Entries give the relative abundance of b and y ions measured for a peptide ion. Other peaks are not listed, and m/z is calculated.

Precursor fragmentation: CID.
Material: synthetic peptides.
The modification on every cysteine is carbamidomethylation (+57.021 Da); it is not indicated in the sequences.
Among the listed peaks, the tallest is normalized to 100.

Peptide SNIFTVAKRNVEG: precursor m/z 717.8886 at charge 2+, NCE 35
202.082  3 = b2+
304.150  2 = y3+
315.166  27 = b3+
387.217  3 = y7++
418.193  3 = y4+
431.245  14 = b8++
436.751  3 = y8++
462.235  9 = b4+
487.275  14 = y9++
509.296  5 = b9++
560.809  61 = y10++
563.282  14 = b5+
566.317  15 = b10++
574.294  58 = y5+
615.851  24 = b11++
617.351  41 = y11++
662.351  15 = b6+
674.373  18 = y12++
680.373  64 = b12++
702.389  50 = y6+
733.388  3 = b7+
773.426  100 = y7+
861.483  3 = b8+
872.495  62 = y8+
973.543  80 = y9+
1017.584  16 = b9+
1120.611  55 = y10+
1131.627  3 = b10+
1230.695  2 = b11+
1233.695  3 = y11+

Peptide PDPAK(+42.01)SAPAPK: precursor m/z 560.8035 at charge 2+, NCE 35
213.087  6 = b2+
244.166  7 = y2+
381.177  1 = b4+
412.255  7 = y4+
454.764  100 = y9++
483.293  4 = y5+
512.277  4 = y10++
551.282  15 = b5+
570.325  9 = y6+
638.314  2 = b6+
709.352  4 = b7+
740.430  4 = y7+
811.467  2 = y8+
877.441  7 = b9+
908.520  27 = y9+
1023.547  2 = y10+

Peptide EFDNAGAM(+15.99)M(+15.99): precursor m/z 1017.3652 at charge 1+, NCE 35
313.089  60 = y2+
384.126  32 = y3+
441.147  100 = y4+
512.184  79 = y5+
577.225  10 = b5+
626.227  51 = y6+
634.247  4 = b6+
705.284  44 = b7+
741.254  42 = y7+
852.319  69 = b8+
888.323  7 = y8+

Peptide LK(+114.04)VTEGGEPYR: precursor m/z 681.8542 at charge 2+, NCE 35
338.182  1 = y2+
339.664  4 = y6++
356.229  17 = b2+
435.235  51 = y3+
454.709  1 = y8++
455.298  28 = b3+
504.243  1 = y9++
556.345  8 = b4+
564.278  6 = y4+
621.299  9 = y5+
625.312  23 = y10++
742.409  3 = b6+
799.431  3 = b7+
807.363  21 = y7+
908.411  69 = y8+
928.473  24 = b8+
1007.479  100 = y9+
1188.589  4 = b10+

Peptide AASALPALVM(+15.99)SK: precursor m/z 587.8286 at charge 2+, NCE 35
301.151  4 = b4+
381.180  6 = y3+
414.235  37 = b5+
480.249  4 = y4+
516.792  5 = y10++
664.370  1 = y6+
695.409  3 = b8+
761.423  100 = y7+
794.477  2 = b9+
874.507  7 = y8+
941.512  1 = b10+
945.544  2 = y9+
1032.576  2 = y10+

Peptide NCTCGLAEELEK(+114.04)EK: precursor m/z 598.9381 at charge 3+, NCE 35
259.650  2 = y3++
275.081  17 = b2+
276.155  6 = y2+
324.172  2 = y4++
376.129  2 = b3+
380.714  6 = y5++
445.235  5 = y6++
509.756  8 = y7++
518.293  33 = y3+
536.159  6 = b4+
545.275  17 = y8++
593.181  1 = b5+
630.328  15 = y10++
647.336  36 = y4+
706.265  19 = b6+
710.343  26 = y11++
760.420  100 = y5+
777.302  11 = b7+
824.851  10 = b13++
840.882  10 = y13++
889.463  12 = y6+
906.344  7 = b8+
1018.505  7 = y7+
1035.387  12 = b9+
1089.542  3 = y8+
1148.471  2 = b10+

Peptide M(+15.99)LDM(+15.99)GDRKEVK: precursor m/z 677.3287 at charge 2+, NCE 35
246.181  6 = y2+
376.154  4 = b3+
416.238  2 = y7++
426.173  2 = b7++
547.269  13 = y9++
554.742  9 = b9++
603.811  4 = y10++
604.276  15 = b10++
659.420  100 = y5+
695.237  15 = b6+
978.504  9 = y8+
979.434  9 = b8+
1108.476  9 = b9+

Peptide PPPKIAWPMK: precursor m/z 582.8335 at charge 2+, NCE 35
195.113  2 = b2+
278.153  2 = y2+
375.206  11 = y3+
420.261  2 = b4+
437.254  3 = y7++
444.261  1 = b8++
485.781  30 = y8++
509.781  4 = b9++
533.345  2 = b5+
534.307  100 = y9++
561.285  6 = y4+
604.382  2 = b6+
632.323  5 = y5+
745.407  9 = y6+
790.461  12 = b7+
873.502  2 = y7+
887.514  5 = b8+
970.554  27 = y8+
1018.554  5 = b9+
1067.607  4 = y9+

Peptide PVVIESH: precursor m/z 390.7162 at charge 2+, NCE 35
156.077  23 = y1+
197.128  43 = b2+
243.109  12 = y2+
292.656  7 = y5++
296.197  18 = b3+
342.190  13 = y6++
372.151  100 = y3+
409.281  9 = b4+
485.235  29 = y4+
538.324  14 = b5+
584.304  94 = y5+
625.356  5 = b6+
683.372  20 = y6+

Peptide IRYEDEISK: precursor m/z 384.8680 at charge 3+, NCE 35
135.600  8 = b2++
147.113  18 = y1+
174.118  8 = y3++
217.132  7 = b3++
234.145  54 = y2+
238.639  13 = y4++
270.192  39 = b2+
281.653  52 = b4++
296.153  12 = y5++
339.166  81 = b5++
347.229  100 = y3+
360.674  10 = y6++
403.688  65 = b6++
433.256  17 = b3+
442.206  48 = y7++
460.230  31 = b7++
476.271  52 = y4+
503.746  20 = b8++
520.256  77 = y8++
562.298  26 = b4+
591.298  38 = y5+
677.325  18 = b5+
720.341  2 = y6+
806.368  24 = b6+

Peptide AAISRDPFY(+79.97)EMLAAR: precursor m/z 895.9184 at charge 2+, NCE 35
317.193  4 = y3+
343.198  3 = b4+
430.277  4 = y4+
499.299  9 = b5+
561.318  11 = y5+
589.259  4 = y9++
614.326  84 = b6+
615.763  26 = b10++
681.283  2 = b11++
690.360  5 = y6+
711.378  2 = b7+
724.823  9 = y11++
737.825  2 = b12++
768.339  18 = y12++
773.344  2 = b13++
808.863  1 = b14++
824.881  18 = y13++
858.447  4 = b8+
860.400  7 = y14++
933.390  4 = y7+
1080.458  4 = y8+
1101.476  4 = b9+
1177.511  100 = y9+
1230.519  9 = b10+
1292.538  12 = y10+
1361.560  5 = b11+
1448.639  3 = y11+
1474.644  8 = b12+
1545.681  6 = b13+
1616.718  6 = b14+

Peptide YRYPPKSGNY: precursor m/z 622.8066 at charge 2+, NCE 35
296.124  15 = y2+
320.172  45 = b2+
339.174  3 = b5++
381.693  3 = y7++
403.221  6 = b6++
440.178  13 = y4+
446.737  21 = b7++
463.224  3 = y8++
475.248  31 = b8++
483.235  55 = b3+
532.270  63 = b9++
541.275  64 = y9++
568.273  15 = y5+
580.288  10 = b4+
665.325  15 = y6+
677.341  9 = b5+
762.378  53 = y7+
805.436  100 = b6+
892.468  13 = b7+
925.441  23 = y8+
949.489  14 = b8+

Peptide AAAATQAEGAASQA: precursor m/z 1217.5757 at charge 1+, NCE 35
504.241  1 = y6+
514.262  6 = b6+
585.299  9 = b7+
633.284  7 = y7+
704.321  10 = y8+
714.342  20 = b8+
771.363  26 = b9+
832.380  9 = y9+
842.400  76 = b10+
913.437  80 = b11+
933.427  12 = y10+
1000.469  53 = b12+
1004.464  6 = y11+
1075.501  11 = y12+
1128.528  100 = b13+

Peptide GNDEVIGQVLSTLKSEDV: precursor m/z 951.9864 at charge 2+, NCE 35
362.156  1 = y3+
416.141  2 = b4+
449.188  6 = y4+
496.269  2 = y9++
515.210  5 = b5+
545.803  3 = y10++
577.283  39 = y5+
609.832  5 = y11++
628.294  12 = b6+
638.343  2 = y12++
685.315  5 = b7+
690.367  21 = y6+
694.885  8 = y13++
744.419  5 = y14++
771.412  10 = b15++
791.415  31 = y7+
808.941  10 = y15++
813.374  20 = b8+
835.933  32 = b16++
866.454  10 = y16++
878.447  99 = y8+
893.447  100 = b17++
912.442  47 = b9+
923.476  36 = y17++
991.531  45 = y9+
1025.526  45 = b10+
1090.599  24 = y10+
1112.558  18 = b11+
1213.606  10 = b12+
1218.658  15 = y11+
1275.679  65 = y12+
1326.690  19 = b13+
1388.763  28 = y13+
1454.785  14 = b14+
1487.832  7 = y14+
1541.817  10 = b15+
1670.859  3 = b16+